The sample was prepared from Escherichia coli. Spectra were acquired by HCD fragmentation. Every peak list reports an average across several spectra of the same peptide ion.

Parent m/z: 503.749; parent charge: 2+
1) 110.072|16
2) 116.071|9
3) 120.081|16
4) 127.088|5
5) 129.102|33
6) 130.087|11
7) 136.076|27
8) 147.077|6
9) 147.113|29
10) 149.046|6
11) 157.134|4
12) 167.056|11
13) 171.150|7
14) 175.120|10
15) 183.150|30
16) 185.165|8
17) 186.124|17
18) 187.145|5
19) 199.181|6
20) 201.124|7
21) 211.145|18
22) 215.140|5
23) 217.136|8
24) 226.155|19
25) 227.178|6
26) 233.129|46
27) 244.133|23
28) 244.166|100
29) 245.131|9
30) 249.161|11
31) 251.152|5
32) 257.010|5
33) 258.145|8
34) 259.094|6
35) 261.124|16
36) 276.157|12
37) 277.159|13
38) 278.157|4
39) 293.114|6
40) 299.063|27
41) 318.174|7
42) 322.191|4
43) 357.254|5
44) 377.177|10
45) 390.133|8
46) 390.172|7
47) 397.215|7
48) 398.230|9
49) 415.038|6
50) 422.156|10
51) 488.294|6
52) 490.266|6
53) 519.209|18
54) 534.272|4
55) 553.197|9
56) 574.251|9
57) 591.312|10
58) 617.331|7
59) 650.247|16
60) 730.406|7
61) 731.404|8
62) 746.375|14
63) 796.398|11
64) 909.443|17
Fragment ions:
- y1-H2O, 129.102
- y1-NH3, 130.087
- imm(Y), 136.076
- y1, 147.113
- y2-H2O, 226.155
- a2, 233.129
- y2, 244.166
- b2, 261.124
- y3, 357.254
- internal EEM, 390.133
- b3, 390.172
- internal YEE, 422.156
- y4, 488.294
- b4, 519.209
- internal YEEM, 553.197
- y5, 617.331
- b5, 650.247
- y6, 746.375
- y7, 909.443
Possible identities:
- PYEEMIPK (99%)
Modifications: none | Molecular formula: C46H71N9O14S | Matched intensity: 48% | Cleavages seen: 7 of 7 | Stretches of unproven order: none